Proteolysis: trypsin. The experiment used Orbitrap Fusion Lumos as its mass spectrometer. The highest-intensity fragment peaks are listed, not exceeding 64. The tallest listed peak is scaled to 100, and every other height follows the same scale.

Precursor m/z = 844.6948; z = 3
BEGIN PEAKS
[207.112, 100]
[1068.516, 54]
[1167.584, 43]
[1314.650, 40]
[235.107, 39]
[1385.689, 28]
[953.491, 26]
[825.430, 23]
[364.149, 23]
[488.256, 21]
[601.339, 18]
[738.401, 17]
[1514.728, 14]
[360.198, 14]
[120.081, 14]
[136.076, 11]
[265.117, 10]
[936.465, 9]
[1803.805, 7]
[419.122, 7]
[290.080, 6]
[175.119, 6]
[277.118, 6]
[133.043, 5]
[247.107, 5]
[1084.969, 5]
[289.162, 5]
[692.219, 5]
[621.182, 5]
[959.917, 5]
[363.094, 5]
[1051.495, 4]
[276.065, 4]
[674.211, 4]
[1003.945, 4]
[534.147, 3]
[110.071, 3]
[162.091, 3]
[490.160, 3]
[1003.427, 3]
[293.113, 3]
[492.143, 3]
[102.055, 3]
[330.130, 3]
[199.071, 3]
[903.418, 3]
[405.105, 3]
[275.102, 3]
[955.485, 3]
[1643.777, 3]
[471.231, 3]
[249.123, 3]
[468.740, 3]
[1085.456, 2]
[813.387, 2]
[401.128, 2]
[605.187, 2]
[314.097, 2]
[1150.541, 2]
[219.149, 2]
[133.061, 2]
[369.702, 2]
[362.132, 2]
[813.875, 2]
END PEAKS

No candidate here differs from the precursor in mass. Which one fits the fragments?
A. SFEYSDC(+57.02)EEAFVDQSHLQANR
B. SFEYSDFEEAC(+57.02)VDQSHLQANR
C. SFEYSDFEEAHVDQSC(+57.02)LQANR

Best fit: A
In terms of matched b and y ions, the counts are 21 for A, 17 for B and 11 for C.

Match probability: 99%
Fragment assignments:
  102.055 imm E
  110.071 imm H
  120.081 imm F
  133.043 imm C(cam)
  136.076 imm Y
  175.119 y_1+
  207.112 a_2+
  235.107 b_2+
  249.123 FE-CO internal
  265.117 EY-CO internal
  275.102 EY-H2O internal
  276.065 DC(+57.02) internal
  277.118 FE internal
  289.162 y_2+
  290.080 C(+57.02)E internal
  293.113 EY internal
  330.130 EEA internal
  360.198 y_3+
  363.094 SDC(+57.02) internal
  364.149 b_3+
  369.702 y_6++
  405.105 DC(+57.02)E internal
  419.122 C(+57.02)EE internal
  471.231 y_4-NH3+
  488.256 y_4+
  490.160 C(+57.02)EEA internal
  534.147 DC(+57.02)EE internal
  601.339 y_5+
  738.401 y_6+
  813.387 y_14-H2O++
  813.875 y_14-NH3++
  825.430 y_7+
  936.465 y_8-NH3+
  953.491 y_8+
  959.917 y_16++
  1003.427 y_17++
  1051.495 y_9-NH3+
  1068.516 y_9+
  1084.969 y_18++
  1167.584 y_10+
  1314.650 y_11+
  1385.689 y_12+
  1514.728 y_13+
  1643.777 y_14+
  1803.805 y_15+